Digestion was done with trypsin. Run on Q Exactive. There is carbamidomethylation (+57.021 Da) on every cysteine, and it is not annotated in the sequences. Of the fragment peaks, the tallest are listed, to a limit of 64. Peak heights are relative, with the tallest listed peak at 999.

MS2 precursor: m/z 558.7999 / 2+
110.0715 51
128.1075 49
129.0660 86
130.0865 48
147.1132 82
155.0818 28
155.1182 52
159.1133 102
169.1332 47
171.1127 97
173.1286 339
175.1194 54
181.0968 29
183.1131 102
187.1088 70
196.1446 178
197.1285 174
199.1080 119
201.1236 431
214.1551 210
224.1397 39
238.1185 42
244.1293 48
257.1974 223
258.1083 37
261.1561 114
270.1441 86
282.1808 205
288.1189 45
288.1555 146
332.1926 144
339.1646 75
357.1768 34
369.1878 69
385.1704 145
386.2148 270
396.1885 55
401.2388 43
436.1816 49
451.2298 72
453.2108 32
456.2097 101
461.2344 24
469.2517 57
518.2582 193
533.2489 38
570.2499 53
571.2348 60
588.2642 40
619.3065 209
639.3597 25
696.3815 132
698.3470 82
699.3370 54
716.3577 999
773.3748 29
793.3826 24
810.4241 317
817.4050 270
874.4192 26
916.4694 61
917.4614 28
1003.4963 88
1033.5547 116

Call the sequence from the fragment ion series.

The precursor sits at m/z 558.7999 with charge 2+, so the neutral mass is 1115.585 Da.

y-ion series, C-terminus onward, starting at 19.018 (water plus a proton):
y1 147.1132: +128.0954 = K
y2 261.1561: +114.0429 = N
y3 332.1926: +71.0365 = A
y4 461.2344: +129.0418 = E
y5 518.2582: +57.0238 = G
y6 619.3065: +101.0483 = T
y7 716.3577: +97.0512 = P
y8 817.4050: +101.0473 = T
y9 916.4694: +99.0644 = V
y10 1003.4963: +87.0269 = S
Step from the final y ion to the whole peptide (MH+): 113.10 = L/I

The b ladder begins at 1.007 (a proton) and is read from the N-terminus:
b2 201.1236: +200.1163 = a gap that could be L/I + S, or T + V
b4 401.2388: +200.1152 = a gap that could be L/I + S, or T + V

With a calculated mass of 1115.582 Da, LSVTPTGEANK is the matched peptide. Note that the steps do not separate L from I.

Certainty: very high
Annotation: 716.3577 (y7), 201.1236 (b2), 173.1286 (a2), 817.4050 (y8), 619.3065 (y6), 282.1808 (b3-H2O), 518.2582 (y5), 288.1555 (int(SVT)), 385.1704 (int(PTGE)), 332.1926 (y3), 199.1080 (int(TP)), 261.1561 (y2), 183.1131 (b2-H2O), 159.1133 (int(SV-CO)), 456.2097 (int(PTGEA)), 171.1127 (int(TP-CO)), 1003.4963 (y10), 270.1441 (int(SVT-H2O)), 147.1132 (y1), 698.3470 (y7-H2O), 187.1088 (int(SV)), 916.4694 (y9), 699.3370 (y7-NH3), 570.2499 (int(PTGEAN)), 244.1293 (y2-NH3), 130.0865 (y1-NH3), 288.1189 (int(TGE)), 401.2388 (b4), 258.1083 (int(GEA)), 357.1768 (int(TPTG)), 181.0968 (int(TP-H2O)), 461.2344 (y4)